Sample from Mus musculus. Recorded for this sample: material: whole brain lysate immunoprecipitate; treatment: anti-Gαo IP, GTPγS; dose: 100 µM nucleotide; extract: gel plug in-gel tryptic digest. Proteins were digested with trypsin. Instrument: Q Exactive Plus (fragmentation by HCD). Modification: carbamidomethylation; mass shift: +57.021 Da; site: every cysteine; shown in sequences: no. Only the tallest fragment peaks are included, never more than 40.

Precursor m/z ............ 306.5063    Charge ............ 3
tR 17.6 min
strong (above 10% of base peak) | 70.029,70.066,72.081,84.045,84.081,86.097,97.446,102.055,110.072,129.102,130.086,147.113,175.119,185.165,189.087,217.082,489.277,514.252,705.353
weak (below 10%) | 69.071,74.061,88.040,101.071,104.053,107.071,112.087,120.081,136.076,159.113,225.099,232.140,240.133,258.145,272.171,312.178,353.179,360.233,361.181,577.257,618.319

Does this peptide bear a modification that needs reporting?
Negative.

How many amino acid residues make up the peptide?
Length: 8 residues.

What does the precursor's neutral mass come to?
A neutral mass of 916.497 Da follows from (m/z − 1.00728) × 3.

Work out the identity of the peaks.
72.081 -> imm(V) | 74.061 -> y1++ | 84.045 -> imm(E-H2O) | 84.081 -> imm(K-NH3) | 86.097 -> imm(L/I) | 102.055 -> imm(E) | 112.087 -> imm(R-NH3) | 129.102 -> y1-H2O | 130.086 -> y1-NH3 | 147.113 -> y1 | 185.165 -> a2 | 189.087 -> int. SE-CO | 217.082 -> int. SE | 353.179 -> y6++ | 360.233 -> y3 | 489.277 -> y4 | 618.319 -> y5 | 705.353 -> y6

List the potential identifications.
IVSEEGRK (confidence 0.99)

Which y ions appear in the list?
y1, y3, y4, y5 and y6.

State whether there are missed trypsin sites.
Number missed: 1, directly after R7.